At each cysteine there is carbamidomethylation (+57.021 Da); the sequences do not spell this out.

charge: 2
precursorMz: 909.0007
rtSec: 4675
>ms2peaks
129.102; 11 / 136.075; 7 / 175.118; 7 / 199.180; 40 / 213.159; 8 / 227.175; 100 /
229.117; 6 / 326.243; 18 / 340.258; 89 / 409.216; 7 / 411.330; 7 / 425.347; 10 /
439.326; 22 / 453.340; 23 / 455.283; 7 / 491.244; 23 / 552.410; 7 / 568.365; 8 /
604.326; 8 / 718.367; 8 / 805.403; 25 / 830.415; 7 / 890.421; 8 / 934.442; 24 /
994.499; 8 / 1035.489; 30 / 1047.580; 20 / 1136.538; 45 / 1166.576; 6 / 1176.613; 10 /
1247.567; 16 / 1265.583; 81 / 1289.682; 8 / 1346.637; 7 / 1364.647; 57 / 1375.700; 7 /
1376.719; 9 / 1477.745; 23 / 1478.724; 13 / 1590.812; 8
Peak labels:
491.24 → y4
604.33 → y5
718.37 → y6
805.40 → y7
934.44 → y8
1035.49 → y9
1136.54 → y10
1265.58 → y11
1364.65 → y12
1477.75 → y13
1590.81 → y14
227.18 → b2
340.26 → b3
453.34 → b4
552.41 → b5
129.10 → y1-H2O
1247.57 → y11-H2O
1346.64 → y12-H2O
199.18 → a2
425.35 → a4
213.16 → int(LV)
229.12 → int(VE)
326.24 → int(LLV)
439.33 → int(LLLV)
455.28 → int(LLVE)
Likeliest peptide: LLLLVETTESNLSQEK (secure, 99%)
Theoretical neutral mass: 1815.9830 Da; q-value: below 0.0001; Observed mass: 1815.987 Da; Order not shown by the fragments: S13-K16

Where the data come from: Sample source (organism): Nasonia vitripennis. Enzymatic digestion was performed using trypsin. For these measurements the instrument was Q Exactive HF.